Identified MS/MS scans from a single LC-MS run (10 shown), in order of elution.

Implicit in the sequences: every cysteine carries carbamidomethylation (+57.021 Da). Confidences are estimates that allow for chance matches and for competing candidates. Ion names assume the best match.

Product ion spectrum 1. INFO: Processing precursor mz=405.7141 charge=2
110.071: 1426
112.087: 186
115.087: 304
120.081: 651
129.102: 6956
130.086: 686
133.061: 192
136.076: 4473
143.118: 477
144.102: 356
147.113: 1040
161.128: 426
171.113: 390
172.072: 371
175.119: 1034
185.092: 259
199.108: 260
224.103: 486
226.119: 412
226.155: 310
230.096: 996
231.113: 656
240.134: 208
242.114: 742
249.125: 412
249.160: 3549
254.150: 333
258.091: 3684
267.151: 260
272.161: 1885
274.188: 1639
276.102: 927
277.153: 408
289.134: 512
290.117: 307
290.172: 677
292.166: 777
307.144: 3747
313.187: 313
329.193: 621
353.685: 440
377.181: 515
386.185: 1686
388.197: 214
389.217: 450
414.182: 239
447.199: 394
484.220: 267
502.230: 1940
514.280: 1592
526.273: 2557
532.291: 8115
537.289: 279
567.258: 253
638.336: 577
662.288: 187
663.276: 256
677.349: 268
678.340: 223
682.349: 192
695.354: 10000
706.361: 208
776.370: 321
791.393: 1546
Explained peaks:
| m/z | ion |
|---|---|
| 175.119 | y1 |
| 274.188 | y2 |
| 389.217 | y3 |
| 526.273 | y4 |
| 172.072 | b2 |
| 110.071 | Imm-H |
| 112.087 | Imm-R-NH3 |
Top hit: NGLHDVR (90%)
Residues the ladder does not order: N1-G2

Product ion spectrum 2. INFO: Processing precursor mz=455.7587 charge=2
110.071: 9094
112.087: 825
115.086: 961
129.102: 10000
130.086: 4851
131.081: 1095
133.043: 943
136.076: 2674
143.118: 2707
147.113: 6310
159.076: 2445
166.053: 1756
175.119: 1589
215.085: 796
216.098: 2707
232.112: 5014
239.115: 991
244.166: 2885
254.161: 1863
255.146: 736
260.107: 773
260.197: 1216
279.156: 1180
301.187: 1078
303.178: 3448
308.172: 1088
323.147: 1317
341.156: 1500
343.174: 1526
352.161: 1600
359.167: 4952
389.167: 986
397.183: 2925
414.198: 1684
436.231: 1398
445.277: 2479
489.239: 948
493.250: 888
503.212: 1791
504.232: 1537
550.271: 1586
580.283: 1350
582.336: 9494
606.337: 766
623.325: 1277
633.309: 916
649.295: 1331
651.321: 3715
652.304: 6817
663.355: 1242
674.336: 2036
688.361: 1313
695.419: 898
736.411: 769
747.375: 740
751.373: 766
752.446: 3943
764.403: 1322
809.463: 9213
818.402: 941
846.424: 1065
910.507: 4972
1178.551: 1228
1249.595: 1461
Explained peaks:
| m/z | ion |
|---|---|
| 147.113 | y1 |
| 260.197 | y2 |
| 445.277 | y4 |
| 582.336 | y5 |
| 695.419 | y6 |
| 752.446 | y7 |
| 809.463 | y8 |
| 159.076 | b2 |
| 216.098 | b3 |
| 580.283 | b6 |
| 651.321 | b7 |
| 764.403 | b8 |
| 129.102 | y1-H2O |
| 130.086 | y1-NH3 |
| 633.309 | b7-H2O |
| 747.375 | b8-NH3 |
| 131.081 | a2 |
| 623.325 | a7 |
| 736.411 | a8 |
| 910.507 | p |
| 308.172 | internal-GIH |
| 323.147 | internal-HNA |
| 436.231 | internal-IHNA |
| 110.071 | Imm-H |
Top hit: TGGIHNALK (99%)
Residues the ladder does not order: none

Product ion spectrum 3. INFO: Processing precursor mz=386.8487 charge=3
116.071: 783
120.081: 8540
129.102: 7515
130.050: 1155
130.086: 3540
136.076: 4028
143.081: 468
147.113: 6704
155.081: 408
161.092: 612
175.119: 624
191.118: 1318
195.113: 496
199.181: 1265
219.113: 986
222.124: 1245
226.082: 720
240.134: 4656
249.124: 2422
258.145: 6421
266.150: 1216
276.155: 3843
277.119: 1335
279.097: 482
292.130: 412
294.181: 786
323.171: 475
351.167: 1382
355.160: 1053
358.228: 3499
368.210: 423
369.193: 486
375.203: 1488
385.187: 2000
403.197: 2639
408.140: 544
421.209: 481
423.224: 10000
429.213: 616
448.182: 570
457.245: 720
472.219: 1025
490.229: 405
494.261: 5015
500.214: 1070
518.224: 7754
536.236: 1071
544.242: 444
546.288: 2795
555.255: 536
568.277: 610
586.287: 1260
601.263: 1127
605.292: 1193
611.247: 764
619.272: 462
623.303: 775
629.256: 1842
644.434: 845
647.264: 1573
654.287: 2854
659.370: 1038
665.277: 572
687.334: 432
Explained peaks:
| m/z | ion |
|---|---|
| 147.113 | y1 |
| 276.155 | y2 |
| 423.224 | y3 |
| 494.261 | y4 |
| 623.303 | y5 |
| 258.145 | b2 |
| 421.209 | b3 |
| 536.236 | b4 |
| 665.277 | b5 |
| 129.102 | y1-H2O |
| 130.086 | y1-NH3 |
| 605.292 | y5-H2O |
| 240.134 | b2-H2O |
| 403.197 | b3-H2O |
| 518.224 | b4-H2O |
| 647.264 | b5-H2O |
| 191.118 | internal-AF-CO |
| 219.113 | internal-AF |
| 249.124 | internal-FE-CO |
| 277.119 | internal-FE |
| 279.097 | internal-YD |
| 408.140 | internal-YDE |
| 120.081 | Imm-F |
| 136.076 | Imm-Y |
Top hit: EKYDEAFEK (99%)
Residues the ladder does not order: E1-K2

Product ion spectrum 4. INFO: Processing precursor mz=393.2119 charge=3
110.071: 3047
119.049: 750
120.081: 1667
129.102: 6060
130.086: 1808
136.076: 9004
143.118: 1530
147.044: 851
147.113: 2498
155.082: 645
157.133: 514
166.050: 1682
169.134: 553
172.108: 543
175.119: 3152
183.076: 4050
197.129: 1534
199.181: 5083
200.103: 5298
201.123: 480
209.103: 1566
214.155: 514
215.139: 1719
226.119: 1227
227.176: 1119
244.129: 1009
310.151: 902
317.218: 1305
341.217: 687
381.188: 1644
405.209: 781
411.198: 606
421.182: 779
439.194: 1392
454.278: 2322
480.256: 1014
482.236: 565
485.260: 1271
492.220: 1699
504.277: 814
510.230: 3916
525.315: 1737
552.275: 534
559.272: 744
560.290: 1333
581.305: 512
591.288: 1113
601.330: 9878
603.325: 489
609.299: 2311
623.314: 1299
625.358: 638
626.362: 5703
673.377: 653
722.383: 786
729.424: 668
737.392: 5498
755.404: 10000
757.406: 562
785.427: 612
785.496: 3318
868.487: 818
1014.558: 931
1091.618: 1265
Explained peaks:
| m/z | ion |
|---|---|
| 175.119 | y1 |
| 405.209 | y3 |
| 504.277 | y4 |
| 601.330 | y5 |
| 729.424 | y6 |
| 1014.558 | y9 |
| 244.129 | y4-NH3++ |
| 755.404 | b7-H2O |
| 136.076 | Imm-Y |
Top hit: YGLDKPVTER (99%)
Residues the ladder does not order: G2-D4, T8-E9

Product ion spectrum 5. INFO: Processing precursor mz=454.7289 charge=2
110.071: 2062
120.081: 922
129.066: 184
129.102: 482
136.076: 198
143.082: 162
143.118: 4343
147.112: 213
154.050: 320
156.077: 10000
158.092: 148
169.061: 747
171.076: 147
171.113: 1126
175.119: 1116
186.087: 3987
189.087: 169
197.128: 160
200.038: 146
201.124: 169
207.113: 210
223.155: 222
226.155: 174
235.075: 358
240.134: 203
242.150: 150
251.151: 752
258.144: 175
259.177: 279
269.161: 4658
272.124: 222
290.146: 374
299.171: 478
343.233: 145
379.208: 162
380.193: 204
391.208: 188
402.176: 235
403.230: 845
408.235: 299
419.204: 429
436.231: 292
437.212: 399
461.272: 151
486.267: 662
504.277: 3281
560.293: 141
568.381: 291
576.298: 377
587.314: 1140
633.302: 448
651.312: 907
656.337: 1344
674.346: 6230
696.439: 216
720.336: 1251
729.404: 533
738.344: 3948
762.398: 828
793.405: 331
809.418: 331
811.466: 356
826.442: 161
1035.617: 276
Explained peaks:
| m/z | ion |
|---|---|
| 175.119 | y1 |
| 290.146 | y2 |
| 403.230 | y3 |
| 504.277 | y4 |
| 651.312 | y5 |
| 738.344 | y6 |
| 171.113 | b2 |
| 258.144 | b3 |
| 158.092 | y1-NH3 |
| 486.267 | y4-H2O |
| 587.314 | y5-CH4SO |
| 633.302 | y5-H2O |
| 674.346 | y6-CH4SO |
| 720.336 | y6-H2O |
| 240.134 | b3-H2O |
| 143.118 | a2 |
Top hit: GLSM[Oxidation]TLDR (99%)
Residues the ladder does not order: G1-L2

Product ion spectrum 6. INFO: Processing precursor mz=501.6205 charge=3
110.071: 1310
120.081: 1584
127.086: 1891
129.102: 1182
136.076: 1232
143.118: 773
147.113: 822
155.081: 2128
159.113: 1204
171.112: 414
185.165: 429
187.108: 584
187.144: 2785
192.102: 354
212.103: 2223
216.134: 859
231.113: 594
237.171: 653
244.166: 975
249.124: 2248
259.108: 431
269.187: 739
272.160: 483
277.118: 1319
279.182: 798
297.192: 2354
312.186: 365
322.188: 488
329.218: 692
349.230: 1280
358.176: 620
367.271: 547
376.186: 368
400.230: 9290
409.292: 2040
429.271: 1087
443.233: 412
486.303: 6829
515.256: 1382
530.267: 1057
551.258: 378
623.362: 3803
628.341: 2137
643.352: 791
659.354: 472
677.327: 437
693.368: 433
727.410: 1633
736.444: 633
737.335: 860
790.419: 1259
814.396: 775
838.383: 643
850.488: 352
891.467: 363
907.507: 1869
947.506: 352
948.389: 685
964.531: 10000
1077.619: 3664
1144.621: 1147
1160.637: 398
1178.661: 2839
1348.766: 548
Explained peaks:
| m/z | ion |
|---|---|
| 486.303 | y4 |
| 623.362 | y5 |
| 312.186 | y5++ |
| 736.444 | y6 |
| 850.488 | y7 |
| 907.507 | y8 |
| 964.531 | y9 |
| 1077.619 | y10 |
| 1178.661 | y11 |
| 1348.766 | y13 |
| 155.081 | b2 |
| 212.103 | b3 |
| 947.506 | y9-NH3 |
| 127.086 | a2 |
| 143.118 | internal-GI-CO |
| 171.112 | internal-GI |
| 272.160 | internal-GIT |
| 110.071 | Imm-H |
Top hit: GPGITLGGNIHPTLR (99%)
Residues the ladder does not order: G1-P2, P12-R15

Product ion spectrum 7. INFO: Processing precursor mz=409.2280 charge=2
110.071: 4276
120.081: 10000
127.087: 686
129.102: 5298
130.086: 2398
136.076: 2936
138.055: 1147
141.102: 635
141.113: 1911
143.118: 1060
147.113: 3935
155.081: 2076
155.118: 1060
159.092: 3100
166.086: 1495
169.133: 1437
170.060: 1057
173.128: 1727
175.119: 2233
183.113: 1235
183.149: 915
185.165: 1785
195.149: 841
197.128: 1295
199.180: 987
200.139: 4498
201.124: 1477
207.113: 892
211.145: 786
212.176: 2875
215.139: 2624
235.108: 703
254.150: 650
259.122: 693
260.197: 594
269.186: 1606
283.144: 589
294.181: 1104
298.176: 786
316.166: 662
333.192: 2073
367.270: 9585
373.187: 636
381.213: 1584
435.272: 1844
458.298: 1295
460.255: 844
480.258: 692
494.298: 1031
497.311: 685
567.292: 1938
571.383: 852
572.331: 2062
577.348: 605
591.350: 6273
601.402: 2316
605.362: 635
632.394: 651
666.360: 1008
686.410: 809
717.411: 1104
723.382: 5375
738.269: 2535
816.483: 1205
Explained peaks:
| m/z | ion |
|---|---|
| 147.113 | y1 |
| 260.197 | y2 |
| 458.298 | y4 |
| 571.383 | y5 |
| 686.410 | y6 |
| 129.102 | y1-H2O |
| 130.086 | y1-NH3 |
Top hit: MDLPTLK (90%)
Residues the ladder does not order: P4-T5

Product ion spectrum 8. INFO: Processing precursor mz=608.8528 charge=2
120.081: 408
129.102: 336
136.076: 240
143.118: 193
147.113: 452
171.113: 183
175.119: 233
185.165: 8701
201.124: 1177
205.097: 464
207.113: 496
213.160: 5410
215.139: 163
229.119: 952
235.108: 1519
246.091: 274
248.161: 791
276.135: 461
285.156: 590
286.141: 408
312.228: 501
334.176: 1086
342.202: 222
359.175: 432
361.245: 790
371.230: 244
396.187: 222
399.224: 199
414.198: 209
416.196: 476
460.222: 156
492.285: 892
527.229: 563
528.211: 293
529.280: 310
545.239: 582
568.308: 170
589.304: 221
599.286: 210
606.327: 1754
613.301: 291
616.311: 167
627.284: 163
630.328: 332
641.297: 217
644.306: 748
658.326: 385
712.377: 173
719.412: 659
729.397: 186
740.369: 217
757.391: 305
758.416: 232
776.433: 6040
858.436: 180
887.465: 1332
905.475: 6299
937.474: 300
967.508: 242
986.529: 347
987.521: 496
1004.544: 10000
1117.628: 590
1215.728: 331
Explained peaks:
| m/z | ion |
|---|---|
| 147.113 | y1 |
| 248.161 | y2 |
| 361.245 | y3 |
| 492.285 | y4 |
| 606.327 | y5 |
| 719.412 | y6 |
| 776.433 | y7 |
| 905.475 | y8 |
| 1004.544 | y9 |
| 1117.628 | y10 |
| 213.160 | b2 |
| 312.228 | b3 |
| 129.102 | y1-H2O |
| 589.304 | y5-NH3 |
| 758.416 | y7-H2O |
| 887.465 | y8-H2O |
| 986.529 | y9-H2O |
| 987.521 | y9-NH3 |
| 185.165 | a2 |
| 143.118 | internal-GI-CO |
| 171.113 | internal-GI |
| 201.124 | internal-VE-CO |
| 215.139 | internal-LT |
| 229.119 | internal-VE |
| 246.091 | internal-NM |
| 285.156 | internal-GIN |
| 286.141 | internal-VEG |
| 342.202 | internal-IVE |
| 359.175 | internal-INM |
| 399.224 | internal-IVEG |
| 414.198 | internal-EGIN |
| 416.196 | internal-GINM |
| 460.222 | internal-NMLT |
Top hit: VIVEGINMLTK (99%)
Residues the ladder does not order: none

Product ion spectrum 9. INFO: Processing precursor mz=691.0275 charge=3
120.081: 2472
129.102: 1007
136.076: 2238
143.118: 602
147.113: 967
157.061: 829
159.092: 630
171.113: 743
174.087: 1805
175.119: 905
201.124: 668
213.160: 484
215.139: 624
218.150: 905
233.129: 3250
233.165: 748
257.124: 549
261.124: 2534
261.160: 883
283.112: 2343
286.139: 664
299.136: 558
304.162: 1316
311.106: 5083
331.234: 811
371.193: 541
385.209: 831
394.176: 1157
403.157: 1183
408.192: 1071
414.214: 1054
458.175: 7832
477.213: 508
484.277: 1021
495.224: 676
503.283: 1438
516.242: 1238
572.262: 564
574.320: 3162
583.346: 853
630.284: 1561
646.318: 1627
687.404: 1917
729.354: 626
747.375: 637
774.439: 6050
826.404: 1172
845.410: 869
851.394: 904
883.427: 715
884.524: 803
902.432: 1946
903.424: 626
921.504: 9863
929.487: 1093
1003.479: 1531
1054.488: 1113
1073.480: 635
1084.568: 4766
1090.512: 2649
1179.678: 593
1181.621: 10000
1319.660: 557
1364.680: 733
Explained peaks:
| m/z | ion |
|---|---|
| 175.119 | y1 |
| 304.162 | y2 |
| 646.318 | y5 |
| 845.410 | y7 |
| 902.432 | y8 |
| 1003.479 | y9 |
| 1090.512 | y10 |
| 171.113 | b2 |
| 371.193 | b4 |
| 484.277 | b5 |
| 583.346 | b6 |
| 1073.480 | y10-NH3 |
| 143.118 | a2 |
Top hit: VAEALVLGDISTGAQNDIER (90%)
Residues the ladder does not order: V1-A2, E3-A4, L7-I10, A14-Q15, N16-I18

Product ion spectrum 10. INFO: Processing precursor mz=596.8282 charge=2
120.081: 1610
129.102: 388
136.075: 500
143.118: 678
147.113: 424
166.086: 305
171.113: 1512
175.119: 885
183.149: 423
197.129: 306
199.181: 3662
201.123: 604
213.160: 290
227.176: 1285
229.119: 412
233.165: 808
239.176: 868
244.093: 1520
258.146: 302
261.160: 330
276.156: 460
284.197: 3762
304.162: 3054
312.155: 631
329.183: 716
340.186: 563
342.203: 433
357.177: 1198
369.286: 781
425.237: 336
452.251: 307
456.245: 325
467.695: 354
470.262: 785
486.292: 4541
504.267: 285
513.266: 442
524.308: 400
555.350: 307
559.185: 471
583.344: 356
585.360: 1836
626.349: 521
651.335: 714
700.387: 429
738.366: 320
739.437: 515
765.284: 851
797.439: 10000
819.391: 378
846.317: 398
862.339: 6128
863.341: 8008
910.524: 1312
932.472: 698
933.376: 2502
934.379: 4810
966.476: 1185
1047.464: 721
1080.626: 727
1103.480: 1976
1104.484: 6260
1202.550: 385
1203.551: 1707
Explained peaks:
| m/z | ion |
|---|---|
| 147.113 | y1 |
| 504.267 | y4 |
| 651.335 | y5 |
| 738.366 | y6 |
| 966.476 | y8 |
| 227.176 | b2 |
| 342.203 | b3 |
| 129.102 | y1-H2O |
| 524.308 | b5-H2O |
| 199.181 | a2 |
| 120.081 | Imm-F |
Top hit: LLDLSFDEIK (85%) / LLDLSFDIEK (5%)
Residues the ladder does not order: D7-I9
Likely interfering peptide: IGLLPDVPLEK (2+, m/z 597.36): b2 171.113, y2 276.156, b3 284.197, y4 486.292, y5 585.360, y6 700.387, y7 797.439, y8 910.524, y10 1080.626

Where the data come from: The digestion used trypsin. The peptides were measured on Orbitrap Exploris 480.